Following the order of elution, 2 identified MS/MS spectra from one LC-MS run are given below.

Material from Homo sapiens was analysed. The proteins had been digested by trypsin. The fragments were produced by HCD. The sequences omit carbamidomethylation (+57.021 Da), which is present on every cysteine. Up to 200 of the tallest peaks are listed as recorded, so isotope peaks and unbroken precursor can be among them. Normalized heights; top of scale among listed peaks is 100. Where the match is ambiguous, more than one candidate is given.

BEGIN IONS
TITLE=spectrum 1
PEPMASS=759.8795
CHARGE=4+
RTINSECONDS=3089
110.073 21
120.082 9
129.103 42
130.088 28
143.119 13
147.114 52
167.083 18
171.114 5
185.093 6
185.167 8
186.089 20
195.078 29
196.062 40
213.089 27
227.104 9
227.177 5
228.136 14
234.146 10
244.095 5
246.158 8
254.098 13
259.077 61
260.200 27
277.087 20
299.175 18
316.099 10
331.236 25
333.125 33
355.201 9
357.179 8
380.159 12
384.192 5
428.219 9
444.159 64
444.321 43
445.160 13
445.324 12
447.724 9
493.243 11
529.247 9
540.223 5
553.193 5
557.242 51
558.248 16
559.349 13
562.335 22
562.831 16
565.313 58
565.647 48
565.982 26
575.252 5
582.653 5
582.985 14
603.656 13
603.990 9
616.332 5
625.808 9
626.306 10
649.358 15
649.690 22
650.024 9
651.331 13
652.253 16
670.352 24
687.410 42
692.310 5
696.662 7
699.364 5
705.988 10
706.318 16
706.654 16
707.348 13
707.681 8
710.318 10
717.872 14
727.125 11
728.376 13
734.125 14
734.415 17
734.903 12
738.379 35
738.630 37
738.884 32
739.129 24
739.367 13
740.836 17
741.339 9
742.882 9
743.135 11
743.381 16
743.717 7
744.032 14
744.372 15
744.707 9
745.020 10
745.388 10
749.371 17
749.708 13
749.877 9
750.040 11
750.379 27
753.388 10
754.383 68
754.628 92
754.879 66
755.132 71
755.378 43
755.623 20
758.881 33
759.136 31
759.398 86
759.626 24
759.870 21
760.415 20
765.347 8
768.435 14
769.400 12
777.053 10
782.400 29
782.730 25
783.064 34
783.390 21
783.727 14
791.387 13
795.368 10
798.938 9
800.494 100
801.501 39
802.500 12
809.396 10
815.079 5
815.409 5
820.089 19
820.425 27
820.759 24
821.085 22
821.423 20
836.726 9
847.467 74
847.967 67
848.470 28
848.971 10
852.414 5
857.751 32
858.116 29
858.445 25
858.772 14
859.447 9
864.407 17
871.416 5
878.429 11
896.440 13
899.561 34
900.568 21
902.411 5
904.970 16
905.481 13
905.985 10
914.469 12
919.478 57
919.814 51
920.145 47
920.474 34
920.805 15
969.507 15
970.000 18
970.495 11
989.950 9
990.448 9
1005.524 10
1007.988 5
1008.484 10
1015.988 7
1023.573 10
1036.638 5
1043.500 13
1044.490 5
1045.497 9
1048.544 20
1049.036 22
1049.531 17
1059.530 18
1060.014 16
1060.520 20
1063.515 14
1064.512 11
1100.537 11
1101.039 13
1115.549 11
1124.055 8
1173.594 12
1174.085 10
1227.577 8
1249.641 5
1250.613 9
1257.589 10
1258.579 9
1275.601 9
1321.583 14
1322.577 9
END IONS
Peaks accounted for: 110.073 is H immonium; 129.103 is y1-H2O; 130.088 is y1-NH3; 147.114 is y1; 260.200 is y2; 299.175 is int(GQL); 331.236 is y3; 355.201 is int(PEK); 357.179 is int(IQD); 428.219 is int(QDIA); 444.321 is y4; 445.324 is y4+i; 559.349 is y5; 562.335 is y10(2+); 562.831 is y10(2+)+i; 565.313 is y15(3+); 565.647 is y15(3+)+i; 565.982 is y15(3+)+2i; 603.656 is y16(3+); 603.990 is y16(3+)+i; 670.352 is y18(3+); 687.410 is y6; 699.364 is y19(3+); 734.415 is y13(2+); 798.938 is y14(2+); 800.494 is y7; 801.501 is y7+i; 802.500 is y7+2i; 847.467 is y15(2+); 847.967 is y15(2+)+i; 848.470 is y15(2+)+2i; 848.971 is y15(2+)+3i; 899.561 is y8; 900.568 is y8+i; 969.507 is y17(2+); 970.000 is y17(2+)+i; 970.495 is y17(2+)+2i; 1048.544 is y19(2+)
Assignment: (+42.01)-EMGQLIVQSAEDPEKSESHVIQDIALK (0.90)
Modifications: acetylation on the N-terminus; Monoisotopic mass: 3035.5121 Da; Source protein: DENN domain-containing protein 10 (DENND10, Q8TCE6); Position in protein: 278-304; Neutral mass: 3035.489 Da

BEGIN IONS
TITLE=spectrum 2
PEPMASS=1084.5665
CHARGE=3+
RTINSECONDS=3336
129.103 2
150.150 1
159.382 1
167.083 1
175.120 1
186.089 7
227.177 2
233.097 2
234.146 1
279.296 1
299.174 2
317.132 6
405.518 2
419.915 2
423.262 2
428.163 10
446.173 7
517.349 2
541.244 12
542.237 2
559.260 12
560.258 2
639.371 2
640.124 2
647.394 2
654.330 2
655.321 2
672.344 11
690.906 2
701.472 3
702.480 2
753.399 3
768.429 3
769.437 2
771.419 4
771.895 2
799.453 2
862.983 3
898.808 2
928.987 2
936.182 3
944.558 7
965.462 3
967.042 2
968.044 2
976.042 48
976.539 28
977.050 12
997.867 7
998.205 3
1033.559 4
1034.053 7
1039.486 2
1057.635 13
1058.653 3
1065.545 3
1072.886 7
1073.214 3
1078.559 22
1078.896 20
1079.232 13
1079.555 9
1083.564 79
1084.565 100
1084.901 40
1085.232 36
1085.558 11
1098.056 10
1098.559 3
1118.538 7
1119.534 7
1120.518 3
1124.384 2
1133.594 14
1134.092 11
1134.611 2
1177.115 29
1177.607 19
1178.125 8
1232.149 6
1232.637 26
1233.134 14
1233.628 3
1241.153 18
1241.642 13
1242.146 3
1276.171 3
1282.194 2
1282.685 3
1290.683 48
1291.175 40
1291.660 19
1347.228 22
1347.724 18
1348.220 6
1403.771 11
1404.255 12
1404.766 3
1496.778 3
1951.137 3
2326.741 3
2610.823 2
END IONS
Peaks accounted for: 175.120 is y1; 186.089 is int(GQ); 227.177 is int(LI); 233.097 is a2; 299.174 is int(GQL); 317.132 is int(MGQ); 428.163 is b4-H2O; 446.173 is b4; 517.349 is y4; 541.244 is b5-H2O; 542.237 is b5-NH3; 559.260 is b5; 560.258 is b5+i; 647.394 is y11(2+); 654.330 is b6-H2O; 655.321 is b6-NH3; 672.344 is b6; 690.906 is y12(2+); 701.472 is y6; 702.480 is y6+i; 753.399 is b7-H2O; 771.419 is b7; 862.983 is y15(2+); 944.558 is y8; 967.042 is y17-H2O(2+); 976.042 is y17(2+); 976.539 is y17(2+)+i; 997.867 is y27(3+); 998.205 is y27(3+)+i; 1033.559 is y18(2+); 1034.053 is y18(2+)+i; 1039.486 is b19-H2O(2+); 1057.635 is y9; 1078.559 is precursor-H2O(3+); 1078.896 is precursor-H2O(3+)+i; 1079.232 is precursor-H2O(3+)+2i; 1084.565 is precursor(3+); 1084.901 is precursor(3+)+i; 1085.232 is precursor(3+)+2i; 1085.558 is precursor(3+)+3i; 1133.594 is y20(2+); 1134.092 is y20(2+)+i; 1177.115 is y21(2+); 1177.607 is y21(2+)+i; 1232.149 is y22-H2O(2+); 1232.637 is y22-NH3(2+); 1233.134 is y22-NH3(2+)+i; 1233.628 is y22-NH3(2+)+2i; 1241.153 is y22(2+); 1290.683 is y23(2+); 1291.175 is y23(2+)+i; 1347.228 is y24(2+); 1347.724 is y24(2+)+i; 1348.220 is y24(2+)+2i; 1403.771 is y25(2+)
Assignment: EMGQLIVQSAEDPEKSESHVIQDIALKTR (0.99)
Modifications: none; Monoisotopic mass: 3250.6504 Da; Source protein: DENN domain-containing protein 10 (DENND10, Q8TCE6); Position in protein: 278-306; Neutral mass: 3250.678 Da